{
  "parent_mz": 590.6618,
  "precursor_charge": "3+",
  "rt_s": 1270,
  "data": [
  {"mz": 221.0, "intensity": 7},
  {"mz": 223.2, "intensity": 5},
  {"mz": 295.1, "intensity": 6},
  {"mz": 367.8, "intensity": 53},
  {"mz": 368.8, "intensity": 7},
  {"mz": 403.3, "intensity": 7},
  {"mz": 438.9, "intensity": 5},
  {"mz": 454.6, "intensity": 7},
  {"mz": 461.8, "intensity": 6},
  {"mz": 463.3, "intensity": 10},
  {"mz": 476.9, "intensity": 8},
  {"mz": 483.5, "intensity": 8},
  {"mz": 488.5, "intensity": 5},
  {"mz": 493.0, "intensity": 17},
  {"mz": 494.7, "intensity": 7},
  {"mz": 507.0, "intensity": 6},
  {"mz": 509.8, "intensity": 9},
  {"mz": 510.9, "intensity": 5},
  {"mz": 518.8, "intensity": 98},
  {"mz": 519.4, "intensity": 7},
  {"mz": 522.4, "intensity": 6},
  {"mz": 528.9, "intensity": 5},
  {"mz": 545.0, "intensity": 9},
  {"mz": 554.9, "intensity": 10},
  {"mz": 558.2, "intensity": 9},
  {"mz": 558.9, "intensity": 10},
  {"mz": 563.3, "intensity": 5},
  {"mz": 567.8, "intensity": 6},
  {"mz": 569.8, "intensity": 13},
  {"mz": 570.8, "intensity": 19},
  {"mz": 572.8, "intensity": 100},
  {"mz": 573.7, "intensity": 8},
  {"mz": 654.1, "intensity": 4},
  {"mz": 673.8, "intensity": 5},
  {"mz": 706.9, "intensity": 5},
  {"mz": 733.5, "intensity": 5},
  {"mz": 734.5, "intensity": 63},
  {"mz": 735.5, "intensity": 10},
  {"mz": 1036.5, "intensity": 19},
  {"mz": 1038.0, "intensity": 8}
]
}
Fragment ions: 518.8 [b11++], 734.5 [y5], 367.8 [y5++], 1036.5 [b11], 735.5 [y5 iso1], 463.3 [y2], 509.8 [b11-H2O++], 483.5 [b10++], 403.3 [y6++]
Ranking:
#1 VQRPPSAASAAPSSSK(+229.16)	probable
Intensity explained: 46%; Source protein: Nucleoporin NUP188 (NUP188, Q5SRE5); Organism: Homo sapiens; Precursor neutral mass: 1768.964 Da; Order not fixed by the main ion series: V1-A10, P12-S14, S15-K16

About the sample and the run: Sample species: Homo sapiens. Sample conditions: strain: SH-SY5Y; material: cell lysate; extract: streptavidin enrichment of probe-labelled proteins. Peptides were produced with trypsin as the protease. Data were collected with CID fragmentation on Orbitrap Fusion Lumos. Low-resolution MS/MS; allow 0.5 m/z on fragment masses.